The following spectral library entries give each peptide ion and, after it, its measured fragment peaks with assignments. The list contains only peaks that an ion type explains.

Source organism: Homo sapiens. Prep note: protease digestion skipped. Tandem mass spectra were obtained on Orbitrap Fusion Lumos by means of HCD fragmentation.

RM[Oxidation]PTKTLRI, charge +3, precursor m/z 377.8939
m/z: 112.087, height: 439, ann: imm(R-NH3)
m/z: 132.102, height: 474, ann: y1
m/z: 240.146, height: 3164, ann: b2-CH4SO
m/z: 242.620, height: 350, ann: b4-H2O^2
m/z: 251.626, height: 426, ann: b4^2
m/z: 251.671, height: 316, ann: y4^2
m/z: 271.176, height: 858, ann: y2-NH3
m/z: 288.203, height: 1833, ann: y2
m/z: 304.144, height: 3286, ann: b2
m/z: 315.719, height: 312, ann: y5^2
m/z: 356.561, height: 1081, ann: p-CH4SO^3
m/z: 371.240, height: 612, ann: TLR internal
m/z: 371.890, height: 356, ann: p-H2O^3
m/z: 372.222, height: 384, ann: p-NH3^3
m/z: 401.287, height: 3220, ann: y3
m/z: 438.246, height: 2588, ann: b4-CH4SO
m/z: 474.249, height: 619, ann: a4
m/z: 484.235, height: 444, ann: b4-H2O
m/z: 484.324, height: 784, ann: y4-H2O
m/z: 485.311, height: 232, ann: y4-NH3
m/z: 499.335, height: 210, ann: KTLR internal
m/z: 502.246, height: 1171, ann: b4
m/z: 502.335, height: 9999, ann: y4
m/z: 566.341, height: 1294, ann: p^2
m/z: 612.416, height: 238, ann: y5-H2O
m/z: 613.403, height: 415, ann: y5-NH3
m/z: 630.338, height: 239, ann: b5
m/z: 630.429, height: 2790, ann: y5
m/z: 714.453, height: 209, ann: y6-NH3
m/z: 731.479, height: 673, ann: y6
m/z: 828.532, height: 380, ann: y7
Chance of being right: 0.99

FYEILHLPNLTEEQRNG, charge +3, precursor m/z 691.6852
m/z: 110.071, height: 2292, ann: imm(H)
m/z: 120.081, height: 7876, ann: imm(F)
m/z: 136.076, height: 6221, ann: imm(Y)
m/z: 187.144, height: 716, ann: LT-CO internal
m/z: 212.103, height: 1144, ann: PN internal
m/z: 215.139, height: 789, ann: LT internal
m/z: 223.155, height: 769, ann: LH-CO internal
m/z: 228.134, height: 838, ann: NL internal
m/z: 251.150, height: 2718, ann: LH internal
m/z: 265.118, height: 882, ann: YE-CO internal
m/z: 283.144, height: 6706, ann: a2
m/z: 293.114, height: 2490, ann: YE internal
m/z: 311.139, height: 1918, ann: b2
m/z: 364.235, height: 2672, ann: ILH internal
m/z: 474.241, height: 1726, ann: y4
m/z: 477.318, height: 716, ann: ILHL internal
m/z: 493.277, height: 1918, ann: EILH internal
m/z: 579.287, height: 9999, ann: y10^2
m/z: 603.288, height: 1798, ann: y5
m/z: 732.327, height: 4175, ann: y6
m/z: 803.405, height: 903, ann: b6
m/z: 817.446, height: 680, ann: y14^2
m/z: 833.375, height: 4431, ann: y7
m/z: 872.953, height: 855, ann: y15-H2O^2
m/z: 873.445, height: 1156, ann: y15-NH3^2
m/z: 881.955, height: 1161, ann: y15^2
m/z: 916.494, height: 1746, ann: b7
m/z: 946.465, height: 1664, ann: y8
m/z: 963.489, height: 844, ann: y16^2
m/z: 1060.505, height: 863, ann: y9
m/z: 1127.589, height: 1151, ann: b9
m/z: 1128.584, height: 1479, ann: b9 iso1
m/z: 1157.553, height: 8769, ann: y10
m/z: 1270.633, height: 2127, ann: y11
Chance of being right: 0.99